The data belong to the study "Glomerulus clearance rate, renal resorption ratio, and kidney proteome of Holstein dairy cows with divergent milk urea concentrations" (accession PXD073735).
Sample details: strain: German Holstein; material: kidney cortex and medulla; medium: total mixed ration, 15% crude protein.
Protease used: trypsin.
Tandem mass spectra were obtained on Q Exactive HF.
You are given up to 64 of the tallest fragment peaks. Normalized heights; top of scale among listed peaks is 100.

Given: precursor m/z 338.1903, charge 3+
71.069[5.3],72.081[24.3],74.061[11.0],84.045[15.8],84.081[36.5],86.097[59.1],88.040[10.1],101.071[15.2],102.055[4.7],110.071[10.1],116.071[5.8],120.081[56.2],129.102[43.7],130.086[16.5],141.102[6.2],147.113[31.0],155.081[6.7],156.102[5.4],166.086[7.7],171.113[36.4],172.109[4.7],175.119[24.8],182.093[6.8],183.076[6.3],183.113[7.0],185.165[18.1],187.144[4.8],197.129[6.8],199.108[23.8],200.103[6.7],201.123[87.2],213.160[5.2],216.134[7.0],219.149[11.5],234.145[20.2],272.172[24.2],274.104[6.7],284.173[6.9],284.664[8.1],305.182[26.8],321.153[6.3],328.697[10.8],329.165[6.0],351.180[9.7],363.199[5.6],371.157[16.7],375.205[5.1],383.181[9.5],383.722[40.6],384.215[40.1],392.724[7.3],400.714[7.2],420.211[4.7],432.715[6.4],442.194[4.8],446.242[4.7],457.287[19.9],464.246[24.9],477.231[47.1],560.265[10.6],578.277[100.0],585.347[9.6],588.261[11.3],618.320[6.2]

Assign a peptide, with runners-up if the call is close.
DIQAQGKPR
Estimated probability: 99%

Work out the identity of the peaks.
y1 at 175.119, y2 at 272.172, y4 at 457.287, y5 at 585.347, y6²⁺ at 328.697, y7²⁺ at 392.724, y5-NH3²⁺ at 284.664, y7-NH3²⁺ at 384.215, a1 at 88.040, a2 at 201.123, imm Q-NH3 at 84.045, imm K-NH3 at 84.081, imm L/I at 86.097, imm Q at 101.071

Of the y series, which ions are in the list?
y1, y2, y4, y5, y6 and y7.

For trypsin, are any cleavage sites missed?
No missed cleavages.